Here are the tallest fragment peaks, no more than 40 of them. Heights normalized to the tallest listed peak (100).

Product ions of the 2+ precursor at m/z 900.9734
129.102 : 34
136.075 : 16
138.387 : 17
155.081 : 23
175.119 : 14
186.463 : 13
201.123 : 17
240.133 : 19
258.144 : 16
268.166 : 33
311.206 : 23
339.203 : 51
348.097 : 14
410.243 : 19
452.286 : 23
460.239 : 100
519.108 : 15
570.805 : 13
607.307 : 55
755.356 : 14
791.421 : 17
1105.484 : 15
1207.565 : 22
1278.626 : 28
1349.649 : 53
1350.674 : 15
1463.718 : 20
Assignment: GPLAIAAAETDAIFPSEK [near certain, 99%]
Formula: C81H129N19O27; Theoretical neutral mass: 1799.9305 Da; Error: +1.0 ppm; Backbone bonds with an ion: 9 of 17; Protein match: Dienelactone hydrolase domain-containing protein (ASPBRDRAFT_26792, A0A1L9UXA9); Protein's organism: Aspergillus brasiliensis; Residues whose order the peaks leave open: G1-P2, A8-D11, A12-I13, P15-K18
Labelled peaks: 129.10 y1-H2O, 155.08 b2, 258.14 y2-H2O, 268.17 b3, 311.21 a4, 339.20 b4, 452.29 b5, 460.24 y4, 607.31 y5, 791.42 y7, 1207.57 y11, 1278.63 y12, 1349.65 y13

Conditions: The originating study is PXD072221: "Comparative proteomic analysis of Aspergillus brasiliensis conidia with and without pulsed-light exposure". Sample: Aspergillus brasiliensis CBS 101740. Proteins briefly migrated in SDS-PAGE, excised as a single band, cysteines alkylated, trypsin digested; label-free LC-MS/MS on a Q Exactive HF. Recorded for this sample: strain: CBS 101740; material: conidia; treatment: pulsed light; dose: 1.24 J/cm2. enzyme=trypsin. Acquired on Q Exactive HF.